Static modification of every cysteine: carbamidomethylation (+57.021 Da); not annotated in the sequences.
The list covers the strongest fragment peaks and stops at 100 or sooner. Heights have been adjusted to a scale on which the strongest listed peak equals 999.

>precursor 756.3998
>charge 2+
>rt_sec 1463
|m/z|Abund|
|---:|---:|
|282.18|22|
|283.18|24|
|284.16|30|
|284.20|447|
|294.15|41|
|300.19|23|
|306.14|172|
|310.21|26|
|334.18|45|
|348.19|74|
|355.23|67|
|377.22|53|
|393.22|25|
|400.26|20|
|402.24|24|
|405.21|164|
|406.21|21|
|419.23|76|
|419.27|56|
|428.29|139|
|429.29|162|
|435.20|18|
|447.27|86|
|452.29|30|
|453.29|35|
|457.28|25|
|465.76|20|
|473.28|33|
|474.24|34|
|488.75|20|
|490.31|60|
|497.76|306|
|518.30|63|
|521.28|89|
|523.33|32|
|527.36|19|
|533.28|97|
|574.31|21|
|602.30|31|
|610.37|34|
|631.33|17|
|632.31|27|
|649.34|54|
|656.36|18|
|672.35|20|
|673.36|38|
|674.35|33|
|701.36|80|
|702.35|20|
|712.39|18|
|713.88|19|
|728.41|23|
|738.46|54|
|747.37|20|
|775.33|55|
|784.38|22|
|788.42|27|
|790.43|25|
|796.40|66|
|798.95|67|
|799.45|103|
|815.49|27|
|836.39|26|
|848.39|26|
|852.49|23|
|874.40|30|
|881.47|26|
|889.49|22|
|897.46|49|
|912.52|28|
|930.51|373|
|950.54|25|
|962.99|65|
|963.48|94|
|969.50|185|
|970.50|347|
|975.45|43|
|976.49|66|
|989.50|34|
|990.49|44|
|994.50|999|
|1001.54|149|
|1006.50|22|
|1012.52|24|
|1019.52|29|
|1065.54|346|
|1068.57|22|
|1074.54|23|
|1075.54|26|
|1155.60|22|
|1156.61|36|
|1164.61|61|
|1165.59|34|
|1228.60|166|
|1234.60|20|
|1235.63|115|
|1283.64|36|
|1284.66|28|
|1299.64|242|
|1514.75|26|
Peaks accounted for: y2 = 294.15; y3 = 393.22; y5 = 521.28; y6 = 649.34; y7 = 796.40; y8 = 897.46; y9 = 994.50; y9++ = 497.76; y10 = 1065.54; y10++ = 533.28; y11 = 1228.60; y12 = 1299.64; b3 = 284.20; b4 = 447.27; b5 = 518.30; y4-CH4SO = 400.26; y5-CH4SO = 457.28; y6-NH3 = 632.31; y9-CH4SO = 930.51; y9-H2O = 976.49; y9-CH4SO++ = 465.76; y9-H2O++ = 488.75; y10-CH4SO = 1001.54; y11-CH4SO = 1164.61; a5 = 490.31; internal-AYA = 306.14; internal-IAY = 348.19; internal-IAYA = 419.23; internal-PTFQ = 474.24; internal-PTFQGA = 602.30
Putative peptide: VIAYAPTFQGAVM[Oxidation]K
Confidence in the match: high, 99%
Mods: oxidation on M13
Molecular formula: C70H110N16O19S
Monoisotopic mass: 1510.7854 Da
Precursor error: -0.2 ppm
Share of listed intensity explained: 57%
Bond coverage: 10 of 13
Organism: Myxococcus xanthus
Neutral mass: 1510.785 Da
Order taken from the database: V1-I2, G10-A11, M13-K14

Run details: The analysed material came from Myxococcus xanthus DK 1622. Sample details: strain: DK1622 background; material: cells. Protease: trypsin. Note that the data were acquired on Orbitrap Exploris 480 with HCD fragmentation.